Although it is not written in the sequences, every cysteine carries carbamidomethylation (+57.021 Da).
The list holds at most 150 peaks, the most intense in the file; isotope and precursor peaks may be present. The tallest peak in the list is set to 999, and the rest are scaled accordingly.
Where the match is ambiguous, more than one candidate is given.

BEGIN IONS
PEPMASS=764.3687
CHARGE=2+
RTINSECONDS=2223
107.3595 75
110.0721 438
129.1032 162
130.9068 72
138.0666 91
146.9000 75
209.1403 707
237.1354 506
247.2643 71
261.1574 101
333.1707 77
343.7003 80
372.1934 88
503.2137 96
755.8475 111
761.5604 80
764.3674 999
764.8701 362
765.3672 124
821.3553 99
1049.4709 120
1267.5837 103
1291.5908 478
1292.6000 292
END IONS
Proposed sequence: HVNKDLGNMEENK [90%]
PTMs: none
Molecular formula: C62H102N20O23S
Calculated monoisotopic mass: 1526.7147 Da
Bond coverage: 4 of 12
Taxon: Homo sapiens
Neutral mass: 1526.723 Da
Order not shown by the fragments: H1-V2, N3-K4, D5-L6, G7-E11, N12-K13
Fragment ions: 110.07 = Imm-H, 129.10 = y1-H2O, 209.14 = a2, 237.14 = b2, 261.16 = y2, 333.17 = b3-H2O, 372.19 = y3-H2O, 755.85 = parent-NH3²⁺, 764.37 = parent²⁺, 764.87 = parent²⁺ iso1, 765.37 = parent²⁺ iso2, 821.36 = y7, 1049.47 = y9, 1267.58 = b11, 1291.59 = y11, 1292.60 = y11 iso1

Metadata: Organism of origin: Homo sapiens. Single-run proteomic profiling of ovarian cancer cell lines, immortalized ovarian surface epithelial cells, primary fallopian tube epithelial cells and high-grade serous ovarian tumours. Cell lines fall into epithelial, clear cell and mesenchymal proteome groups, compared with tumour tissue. Conditions of this sample: material: cell line; strain: OVCA433. Proteins were digested with trypsin. The technique used to fragment the peptides was HCD.